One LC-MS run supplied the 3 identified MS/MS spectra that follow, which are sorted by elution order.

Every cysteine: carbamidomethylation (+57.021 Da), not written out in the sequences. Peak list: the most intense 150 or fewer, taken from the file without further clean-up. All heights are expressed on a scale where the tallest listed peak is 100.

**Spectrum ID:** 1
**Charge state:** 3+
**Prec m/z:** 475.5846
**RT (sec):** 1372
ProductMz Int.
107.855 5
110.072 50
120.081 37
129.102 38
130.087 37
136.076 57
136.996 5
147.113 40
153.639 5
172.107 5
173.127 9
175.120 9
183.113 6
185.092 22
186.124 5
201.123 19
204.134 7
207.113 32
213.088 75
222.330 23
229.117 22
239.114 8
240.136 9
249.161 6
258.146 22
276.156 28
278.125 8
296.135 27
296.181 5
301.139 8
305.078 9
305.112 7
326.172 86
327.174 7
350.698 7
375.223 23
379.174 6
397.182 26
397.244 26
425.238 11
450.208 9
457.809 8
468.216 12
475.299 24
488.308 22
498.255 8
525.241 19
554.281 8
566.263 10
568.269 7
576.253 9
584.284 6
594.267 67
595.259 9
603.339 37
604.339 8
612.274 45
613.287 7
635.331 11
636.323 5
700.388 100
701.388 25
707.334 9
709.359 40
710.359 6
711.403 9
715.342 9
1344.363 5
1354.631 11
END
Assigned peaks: H immonium at 110.07 | y_1-H2O at 129.10 | y_1-NH3 at 130.09 | y_1 at 147.11 | internal-SL-CO at 173.13 | internal-SL-H2O at 183.11 | internal-PD-CO at 185.09 | internal-SL at 201.12 | internal-PD at 213.09 | internal-DL at 229.12 | internal-HT at 239.11 | y_2-H2O at 258.15 | y_2 at 276.16 | b_3-H2O at 278.13 | b_3 at 296.14 | internal-LPD at 326.17 | internal-LPD iso1 at 327.17 | y_6²⁺ at 350.70 | y_3 at 375.22 | b_4-H2O at 379.17 | b_4 at 397.18 | internal-PDLV at 425.24 | b_5-H2O at 450.21 | b_5 at 468.22 | y_4 at 488.31 | b_6 at 525.24 | internal-PDLVE at 554.28 | b_7-H2O at 594.27 | y_5 at 603.34 | y_5 iso1 at 604.34 | b_7 at 612.27 | y_6 at 700.39 | y_6 iso1 at 701.39
Top candidate: ASHTAGSLPDLVEK
How sure: 0.99
Precursor error: +0.9 ppm | Share of listed intensity explained: 67% | Backbone bonds with an ion: 11 of 13 | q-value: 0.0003 | From protein: Pathogen-related protein (SMACR_04517, A0A8S8ZL41) | Residues whose order the peaks leave open: A1-H3

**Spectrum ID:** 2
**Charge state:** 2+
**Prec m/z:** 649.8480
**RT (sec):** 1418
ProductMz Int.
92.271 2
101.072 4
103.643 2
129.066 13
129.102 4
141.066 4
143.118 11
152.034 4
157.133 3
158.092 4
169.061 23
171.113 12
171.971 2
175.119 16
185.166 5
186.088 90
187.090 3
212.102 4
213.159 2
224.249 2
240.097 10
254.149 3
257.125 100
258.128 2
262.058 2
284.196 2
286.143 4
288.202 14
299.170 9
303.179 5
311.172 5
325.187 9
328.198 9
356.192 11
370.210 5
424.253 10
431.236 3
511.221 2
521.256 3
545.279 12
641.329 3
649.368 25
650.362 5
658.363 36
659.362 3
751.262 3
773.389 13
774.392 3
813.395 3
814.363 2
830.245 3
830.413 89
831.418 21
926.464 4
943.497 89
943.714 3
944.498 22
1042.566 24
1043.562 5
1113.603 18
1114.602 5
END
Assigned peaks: Q immonium at 101.07 | internal-AV-CO at 143.12 | a_2 at 158.09 | b_2-NH3 at 169.06 | internal-AV at 171.11 | y_1 at 175.12 | internal-VL-CO at 185.17 | b_2 at 186.09 | b_2 iso1 at 187.09 | internal-VL at 213.16 | b_3-NH3 at 240.10 | b_3 at 257.13 | b_3 iso1 at 258.13 | internal-AVL at 284.20 | internal-QAV at 299.17 | y_2 at 303.18 | a_4 at 328.20 | b_4 at 356.19 | y_3 at 431.24 | y_4 at 545.28 | b_7 at 641.33 | y_5 at 658.36 | y_5 iso1 at 659.36 | y_6 at 773.39 | y_6 iso1 at 774.39 | y_7 at 830.41 | y_7 iso1 at 831.42 | y_8-NH3 at 926.46 | y_8 at 943.50 | y_8 iso1 at 944.50 | y_9 at 1042.57 | y_9 iso1 at 1043.56 | y_10 at 1113.60 | y_10 iso1 at 1114.60
Top candidate: GQAVLGDLNQQR
How sure: 0.99
Precursor error: +5.8 ppm | Share of listed intensity explained: 83% | Backbone bonds with an ion: 10 of 11 | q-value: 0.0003 | From protein: Protein transport protein BOS1 (SMACR_05632, A0A8S8ZN08) | Residues whose order the peaks leave open: G1-Q2

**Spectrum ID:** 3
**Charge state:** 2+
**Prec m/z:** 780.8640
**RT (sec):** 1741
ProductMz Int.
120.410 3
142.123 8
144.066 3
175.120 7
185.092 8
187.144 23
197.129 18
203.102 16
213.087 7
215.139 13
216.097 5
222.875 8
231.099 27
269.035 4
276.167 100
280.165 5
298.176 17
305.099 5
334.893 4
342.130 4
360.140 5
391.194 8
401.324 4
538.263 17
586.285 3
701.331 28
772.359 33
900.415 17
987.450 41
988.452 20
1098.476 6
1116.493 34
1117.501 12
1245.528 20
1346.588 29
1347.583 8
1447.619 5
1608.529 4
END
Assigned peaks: y_1 at 175.12 | internal-TT-H2O at 185.09 | a_2 at 187.14 | b_2-H2O at 197.13 | internal-TT at 203.10 | internal-TE-H2O at 213.09 | b_2 at 215.14 | internal-SQ at 216.10 | internal-TE at 231.10 | y_2 at 276.17 | b_3-H2O at 298.18 | internal-TEE-H2O at 342.13 | internal-TEE at 360.14 | y_3 at 391.19 | y_4 at 538.26 | y_5 at 701.33 | y_6 at 772.36 | y_7 at 900.42 | y_8 at 987.45 | y_8 iso1 at 988.45 | y_9-H2O at 1098.48 | y_9 at 1116.49 | y_9 iso1 at 1117.50 | y_10 at 1245.53 | y_11 at 1346.59 | y_11 iso1 at 1347.58 | y_12 at 1447.62
Top candidate: LTTEESQAYFDTR
How sure: 0.99
Precursor error: +2.0 ppm | Share of listed intensity explained: 91% | Backbone bonds with an ion: 12 of 12 | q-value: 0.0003 | From protein: pyridoxal 5'-phosphate synthase (SMACR_00947, A0A8S8ZPP2) | Residues whose order the peaks leave open: none

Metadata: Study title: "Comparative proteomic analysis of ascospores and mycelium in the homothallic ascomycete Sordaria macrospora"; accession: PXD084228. Derived from Sordaria macrospora. Sample details: genotype: wild type; medium: SWG medium. For digestion, trypsin was used. Note that the data were acquired on Q Exactive HF with HCD fragmentation.